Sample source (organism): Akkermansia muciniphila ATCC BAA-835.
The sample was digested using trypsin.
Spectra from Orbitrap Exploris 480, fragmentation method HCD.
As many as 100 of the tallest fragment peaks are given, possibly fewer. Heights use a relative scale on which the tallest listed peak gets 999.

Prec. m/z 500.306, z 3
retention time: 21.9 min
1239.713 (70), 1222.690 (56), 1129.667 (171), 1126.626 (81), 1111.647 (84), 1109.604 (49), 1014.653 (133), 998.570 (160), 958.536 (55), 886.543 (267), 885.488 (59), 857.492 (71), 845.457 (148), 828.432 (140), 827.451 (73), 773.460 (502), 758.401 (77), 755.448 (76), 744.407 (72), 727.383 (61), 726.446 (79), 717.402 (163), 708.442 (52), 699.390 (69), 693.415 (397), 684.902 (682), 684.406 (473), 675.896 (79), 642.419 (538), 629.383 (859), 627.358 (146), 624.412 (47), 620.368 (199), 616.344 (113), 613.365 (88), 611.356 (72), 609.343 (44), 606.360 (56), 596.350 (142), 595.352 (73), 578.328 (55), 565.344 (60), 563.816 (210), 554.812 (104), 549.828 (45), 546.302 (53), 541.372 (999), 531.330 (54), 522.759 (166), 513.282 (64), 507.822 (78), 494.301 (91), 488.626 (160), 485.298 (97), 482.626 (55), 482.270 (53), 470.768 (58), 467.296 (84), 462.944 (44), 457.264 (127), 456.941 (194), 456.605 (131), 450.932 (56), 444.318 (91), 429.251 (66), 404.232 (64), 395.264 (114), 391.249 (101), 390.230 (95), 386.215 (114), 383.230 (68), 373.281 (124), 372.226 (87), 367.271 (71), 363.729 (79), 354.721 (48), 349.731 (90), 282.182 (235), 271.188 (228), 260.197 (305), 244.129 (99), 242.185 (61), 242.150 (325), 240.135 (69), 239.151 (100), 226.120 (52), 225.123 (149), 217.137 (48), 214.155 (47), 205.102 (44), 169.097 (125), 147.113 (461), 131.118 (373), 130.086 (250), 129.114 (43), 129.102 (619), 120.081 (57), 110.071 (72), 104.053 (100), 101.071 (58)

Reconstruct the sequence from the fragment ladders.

The precursor appears at m/z 500.306 with charge 3+; its neutral mass is 1497.896 Da.

Reading the y ions from the C-terminus, with water plus a proton (19.018) as the start:
y1 147.113: +128.095 = K
y2 260.197: +113.084 = L/I
y3 373.281: +113.084 = L/I
y4 444.318: +71.037 = A
y5 541.372: +97.054 = P
y6 642.419: +101.047 = T
y7 773.460: +131.041 = M
y8 886.543: +113.083 = L/I
y10 1129.667: +243.124 = a gap, perhaps D + K, or R + S
Last y -> MH+ (whole peptide): 369.24 = a gap that this step does not resolve

b ions read from the N-terminal end; the starting point is a proton (1.007):
b2 242.150: +241.143 = a gap, perhaps L/I + Q
b? 613.365: +371.215 = a gap that this step does not resolve
b? 726.446: +113.081 = L/I
b? 857.492: +131.046 = M
b? 958.536: +101.044 = T
b? 1126.626: +168.090 = a gap, perhaps A + P
b? 1239.713: +113.087 = L/I
Delta mass, final b ion to full peptide (MH+ minus water): 241.18 = a gap, perhaps K + L/I

From b 242.150, y 1129.667 and the neutral mass: 128.09 = K

From these steps alone: <241.143>K<243.124>LMTPALLK. Read L as L or I.

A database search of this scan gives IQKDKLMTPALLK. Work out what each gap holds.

241.143 Da is IQ, whose residues add up to 241.143.
243.124 Da is DK, whose residues add up to 243.122.
Peptide mass: 1497.895 Da (calculated).

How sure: firm
Assigned peaks: [(147.113, "y1"), (260.197, "y2"), (373.281, "y3"), (444.318, "y4"), (541.372, "y5"), (271.188, "y5^2"), (642.419, "y6"), (773.460, "y7"), (886.543, "y8"), (507.822, "y9^2"), (1129.667, "y10"), (629.383, "y11^2"), (693.415, "y12^2"), (242.150, "b2"), (613.365, "b5"), (726.446, "b6"), (363.729, "b6^2"), (857.492, "b7"), (429.251, "b7^2"), (958.536, "b8"), (1126.626, "b10"), (563.816, "b10^2"), (1239.713, "b11"), (129.102, "y1-H2O"), (130.086, "y1-NH3"), (242.185, "y2-H2O"), (624.412, "y6-H2O"), (755.448, "y7-H2O"), (1111.647, "y10-H2O"), (684.406, "y12-H2O^2"), (684.902, "y12-NH3^2"), (225.123, "b2-NH3"), (595.352, "b5-H2O"), (708.442, "b6-H2O"), (354.721, "b6-H2O^2"), (470.768, "b8-H2O^2"), (1109.604, "b10-NH3"), (554.812, "b10-H2O^2"), (1222.690, "b11-NH3"), (611.356, "b11-H2O^2"), (214.155, "a2"), (494.301, "parent-H2O^3"), (169.097, "internal PA"), (244.129, "internal KD"), (282.182, "internal PAL"), (372.226, "internal KDK"), (383.230, "internal TPAL"), (395.264, "internal PALL"), (101.071, "imm. Q"), (104.053, "imm. M")]